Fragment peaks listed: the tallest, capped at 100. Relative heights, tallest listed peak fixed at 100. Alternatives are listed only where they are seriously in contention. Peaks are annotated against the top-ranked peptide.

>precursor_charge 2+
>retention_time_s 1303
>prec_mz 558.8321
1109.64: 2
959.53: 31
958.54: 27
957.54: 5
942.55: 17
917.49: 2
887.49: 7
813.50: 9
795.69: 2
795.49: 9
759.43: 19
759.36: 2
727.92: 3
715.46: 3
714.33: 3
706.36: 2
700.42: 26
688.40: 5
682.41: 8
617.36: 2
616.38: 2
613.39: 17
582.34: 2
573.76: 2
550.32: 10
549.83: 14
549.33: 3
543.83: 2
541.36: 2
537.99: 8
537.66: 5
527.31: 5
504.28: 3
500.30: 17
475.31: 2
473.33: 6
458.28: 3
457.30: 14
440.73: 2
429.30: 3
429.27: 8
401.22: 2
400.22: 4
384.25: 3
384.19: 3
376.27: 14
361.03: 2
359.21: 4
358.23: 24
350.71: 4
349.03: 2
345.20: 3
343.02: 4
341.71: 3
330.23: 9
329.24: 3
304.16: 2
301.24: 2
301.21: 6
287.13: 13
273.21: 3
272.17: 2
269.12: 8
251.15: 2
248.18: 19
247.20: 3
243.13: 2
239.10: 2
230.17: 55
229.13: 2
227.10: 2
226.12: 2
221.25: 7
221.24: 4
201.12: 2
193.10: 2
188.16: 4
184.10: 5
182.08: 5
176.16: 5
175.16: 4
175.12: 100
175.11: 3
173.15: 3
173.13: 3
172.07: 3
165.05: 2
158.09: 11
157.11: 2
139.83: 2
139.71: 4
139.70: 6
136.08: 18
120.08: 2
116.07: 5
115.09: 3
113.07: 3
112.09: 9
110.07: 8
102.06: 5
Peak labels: 175.12: y1, 304.16: y2, 504.28: y4, 617.36: y5, 688.40: y6, 759.43: y7, 358.23: b1, 429.27: b2, 500.30: b3, 613.39: b4, 700.42: b5, 813.50: b6, 942.55: b7, 157.11: y1-H2O, 158.09: y1-NH3, 287.13: y2-NH3, 400.22: y3-NH3, 682.41: b5-H2O, 795.49: b6-H2O, 330.23: a1, 549.83: precursor-H2O++, 550.32: precursor-NH3++, 173.13: internal LS-CO, 201.12: internal LS, 243.13: internal IE, 102.06: immonium E, 112.09: immonium R-NH3, 230.17: whole tag
Likeliest peptide: (tmt)-QAALSIER (0.99)
Modified residues: a TMT 6/10/11-plex tag on the N-terminus; Monoisotopic mass: 1115.6502 Da; Mass error: -0.5 ppm; Share of listed intensity explained: 54%; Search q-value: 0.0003; Order not fixed by the main ion series: none

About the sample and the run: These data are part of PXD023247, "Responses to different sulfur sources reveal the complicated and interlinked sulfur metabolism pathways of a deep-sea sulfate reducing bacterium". Sample source (organism): Oceanidesulfovibrio marinus. The sample: run type: fraction series; strain: CS1; material: cells. Protein digestion was performed with trypsin. Acquisition: HCD on Q Exactive Plus.